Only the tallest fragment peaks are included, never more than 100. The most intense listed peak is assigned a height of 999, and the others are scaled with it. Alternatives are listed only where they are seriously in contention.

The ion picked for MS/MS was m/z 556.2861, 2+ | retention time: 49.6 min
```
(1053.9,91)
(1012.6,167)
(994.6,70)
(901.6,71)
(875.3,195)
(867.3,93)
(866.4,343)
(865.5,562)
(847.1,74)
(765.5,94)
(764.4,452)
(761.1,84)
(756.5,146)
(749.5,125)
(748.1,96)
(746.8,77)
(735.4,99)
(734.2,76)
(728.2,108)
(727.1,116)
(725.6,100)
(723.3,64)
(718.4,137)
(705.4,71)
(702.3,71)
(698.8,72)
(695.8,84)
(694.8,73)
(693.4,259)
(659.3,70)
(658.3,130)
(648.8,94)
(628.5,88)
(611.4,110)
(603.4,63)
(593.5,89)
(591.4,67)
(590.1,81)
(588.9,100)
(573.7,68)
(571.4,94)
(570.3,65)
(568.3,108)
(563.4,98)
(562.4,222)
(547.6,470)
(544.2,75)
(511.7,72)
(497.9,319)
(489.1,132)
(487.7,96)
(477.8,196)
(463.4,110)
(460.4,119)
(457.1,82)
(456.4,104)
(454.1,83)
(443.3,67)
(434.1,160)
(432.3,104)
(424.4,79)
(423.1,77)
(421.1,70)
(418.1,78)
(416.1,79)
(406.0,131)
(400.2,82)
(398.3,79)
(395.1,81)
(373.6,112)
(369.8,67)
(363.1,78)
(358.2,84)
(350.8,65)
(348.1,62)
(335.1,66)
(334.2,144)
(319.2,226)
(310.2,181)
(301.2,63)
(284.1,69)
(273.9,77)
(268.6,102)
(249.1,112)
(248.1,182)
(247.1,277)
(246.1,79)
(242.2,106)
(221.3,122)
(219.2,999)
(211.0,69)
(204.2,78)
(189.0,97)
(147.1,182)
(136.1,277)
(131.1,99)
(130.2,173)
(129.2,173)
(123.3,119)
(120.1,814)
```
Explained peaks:
219.2,a2
120.1,F immonium
865.5,y8
547.6,parent-H2O++
764.4,y7
497.9,y9-H2O++
247.1,b2
693.4,y6
562.4,y5
147.1,y1
129.2,y1-H2O
1012.6,y9
434.1,y4
718.4,b7-NH3
735.4,b7
563.4,y5 iso1
765.5,y7 iso1
246.1,y2
994.6,y9-H2O
348.1,b3
Possible identities:
1. VFTAMQGMVK [0.99]
Chemical formula: C49H82N12O13S2; Calculated mass: 1110.5566 Da; Precursor mass error: +1.0 ppm; Bonds covered: 9 of 9; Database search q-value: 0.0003; Neutral mass: 1110.558 Da

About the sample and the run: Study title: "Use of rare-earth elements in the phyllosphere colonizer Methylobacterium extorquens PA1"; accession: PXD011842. The sample material stems from Methylorubrum extorquens PA1. Conditions of this sample: strain: PA1; material: bacterial cells. The sample was digested using trypsin. Spectra were recorded on Orbitrap Fusion using HCD fragmentation. Fragment m/z values are accurate only to about 0.5.